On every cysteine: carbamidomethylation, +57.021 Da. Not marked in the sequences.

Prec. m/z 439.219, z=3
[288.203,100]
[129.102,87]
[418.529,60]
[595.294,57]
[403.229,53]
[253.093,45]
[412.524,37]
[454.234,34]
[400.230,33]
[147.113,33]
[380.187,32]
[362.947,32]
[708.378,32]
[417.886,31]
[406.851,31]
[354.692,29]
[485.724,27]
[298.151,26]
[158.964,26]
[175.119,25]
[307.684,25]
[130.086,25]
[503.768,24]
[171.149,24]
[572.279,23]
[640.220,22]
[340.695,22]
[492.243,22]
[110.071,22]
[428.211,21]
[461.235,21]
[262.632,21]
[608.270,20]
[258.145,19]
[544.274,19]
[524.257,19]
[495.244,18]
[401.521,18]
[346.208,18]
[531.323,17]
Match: HRTEALM[+15.9949]DAQK
Confidence in the match: confident
Modified residues: oxidation on M7 | Matched intensity: 42% | Backbone bonds with an ion: 6 of 10 | Protein match: Laminin subunit beta-2 (LAMB2, P55268) | Protein positions: 1366-1376 | Residues whose order the peaks leave open: H1-E4, A9-Q10
Annotation: 110.071 -> imm(H) | 129.102 -> y1-H2O | 130.086 -> y1-NH3 | 147.113 -> y1 | 258.145 -> y2-NH3 | 262.632 -> b4 2+ | 298.151 -> b5 2+ | 346.208 -> y3 | 354.692 -> b6 2+ | 417.886 -> precursor-CH4SO 3+ | 428.211 -> b7 2+ | 461.235 -> y4 | 485.724 -> b8 2+ | 524.257 -> b4 | 544.274 -> y5-CH4SO | 595.294 -> b5 | 608.270 -> y5 | 708.378 -> b6

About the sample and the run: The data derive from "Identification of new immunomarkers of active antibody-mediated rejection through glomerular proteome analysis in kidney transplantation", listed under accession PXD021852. Organism: Homo sapiens. Sample conditions: material: laser-microdissected glomeruli from FFPE kidney allograft biopsy. The protease used was trypsin. Instrument for these spectra: Orbitrap Fusion Lumos.